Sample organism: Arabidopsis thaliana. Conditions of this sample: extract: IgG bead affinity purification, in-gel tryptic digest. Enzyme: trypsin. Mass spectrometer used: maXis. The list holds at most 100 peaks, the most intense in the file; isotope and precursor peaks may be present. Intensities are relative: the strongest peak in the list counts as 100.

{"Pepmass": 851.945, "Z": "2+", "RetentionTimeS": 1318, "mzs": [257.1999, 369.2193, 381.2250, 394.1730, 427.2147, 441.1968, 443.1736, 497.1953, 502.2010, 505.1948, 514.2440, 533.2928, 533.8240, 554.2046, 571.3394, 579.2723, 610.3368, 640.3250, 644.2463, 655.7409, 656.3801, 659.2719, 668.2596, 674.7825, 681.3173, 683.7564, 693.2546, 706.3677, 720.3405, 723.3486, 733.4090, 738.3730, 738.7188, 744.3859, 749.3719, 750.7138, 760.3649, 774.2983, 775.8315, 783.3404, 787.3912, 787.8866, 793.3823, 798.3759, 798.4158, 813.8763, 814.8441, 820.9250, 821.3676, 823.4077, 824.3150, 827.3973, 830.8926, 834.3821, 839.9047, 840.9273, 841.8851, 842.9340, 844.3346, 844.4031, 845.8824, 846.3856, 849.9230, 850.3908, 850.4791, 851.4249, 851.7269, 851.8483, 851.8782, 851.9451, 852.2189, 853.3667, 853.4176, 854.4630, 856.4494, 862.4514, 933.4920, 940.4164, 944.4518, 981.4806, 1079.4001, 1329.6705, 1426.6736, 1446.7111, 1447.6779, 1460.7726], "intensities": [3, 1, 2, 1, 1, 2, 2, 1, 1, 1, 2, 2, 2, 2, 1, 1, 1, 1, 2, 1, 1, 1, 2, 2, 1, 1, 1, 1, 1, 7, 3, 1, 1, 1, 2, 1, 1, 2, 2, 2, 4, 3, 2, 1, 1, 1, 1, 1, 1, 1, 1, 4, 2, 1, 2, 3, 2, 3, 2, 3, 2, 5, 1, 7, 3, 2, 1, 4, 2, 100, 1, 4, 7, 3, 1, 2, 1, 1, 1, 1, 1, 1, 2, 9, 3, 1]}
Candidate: KKPSEEAAEISGTVEK (probable, 90%)
Modified residues: none; Chemical formula: C72H123N19O28; Calculated monoisotopic mass: 1701.8785 Da; Matched intensity: 45%; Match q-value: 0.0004; Observed mass: 1701.875 Da; Order not shown by the fragments: P3-A7, I10-S11, G12-K16
Fragment annotation:
prec²⁺: 851.95
y14: 1446.71
y7: 733.41
prec-H2O²⁺: 842.93
b2: 257.20
y8: 862.45
y5: 533.29
y9: 933.49